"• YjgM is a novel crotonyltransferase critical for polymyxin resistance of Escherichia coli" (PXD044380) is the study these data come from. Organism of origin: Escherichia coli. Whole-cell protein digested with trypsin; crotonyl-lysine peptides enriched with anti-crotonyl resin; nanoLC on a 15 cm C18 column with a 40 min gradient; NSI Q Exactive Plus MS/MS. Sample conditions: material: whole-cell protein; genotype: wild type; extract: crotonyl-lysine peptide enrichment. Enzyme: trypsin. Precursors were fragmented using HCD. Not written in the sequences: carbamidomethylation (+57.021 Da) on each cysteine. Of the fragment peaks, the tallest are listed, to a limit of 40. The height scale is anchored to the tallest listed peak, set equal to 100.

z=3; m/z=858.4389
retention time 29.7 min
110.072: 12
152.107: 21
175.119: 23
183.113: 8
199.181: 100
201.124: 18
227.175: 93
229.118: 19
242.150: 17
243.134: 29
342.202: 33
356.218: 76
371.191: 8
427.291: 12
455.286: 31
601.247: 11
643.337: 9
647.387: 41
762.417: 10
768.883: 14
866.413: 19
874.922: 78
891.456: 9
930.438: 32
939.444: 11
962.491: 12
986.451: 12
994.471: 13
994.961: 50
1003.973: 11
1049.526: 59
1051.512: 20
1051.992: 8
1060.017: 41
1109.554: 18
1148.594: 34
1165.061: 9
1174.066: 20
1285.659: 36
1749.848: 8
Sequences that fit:
- ILEVLQEPDNHHVSAEDLYK(+68.03)R, probability 99%
PTMs: crotonylation on K20; Formula: C114H177N31O37; Intensity explained: 92%; Bond coverage: 14 of 20; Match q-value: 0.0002
Matched peaks: 110.07 imm. H | 175.12 y1 | 199.18 a2 | 201.12 int. EV-CO | 227.18 b2 | 229.12 int. EV | 242.15 int. LQ | 243.13 int. LE | 342.20 int. LEV | 356.22 b3 | 371.19 int. LQE | 427.29 a4 | 455.29 b4 | 601.25 int. PDNHH | 643.34 y10(2+) | 647.39 y4 | 762.42 y5 | 768.88 y12(2+) | 866.41 y14-NH3(2+) | 874.92 y14(2+) | 891.46 y6 | 930.44 y15-H2O(2+) | 939.44 y15(2+) | 962.49 y7 | 994.47 y16-H2O(2+) | 994.96 y16-NH3(2+) | 1049.53 y8 | 1060.02 y17(2+) | 1109.55 y18(2+) | 1148.59 y9 | 1165.06 y19-H2O(2+) | 1174.07 y19(2+) | 1285.66 y10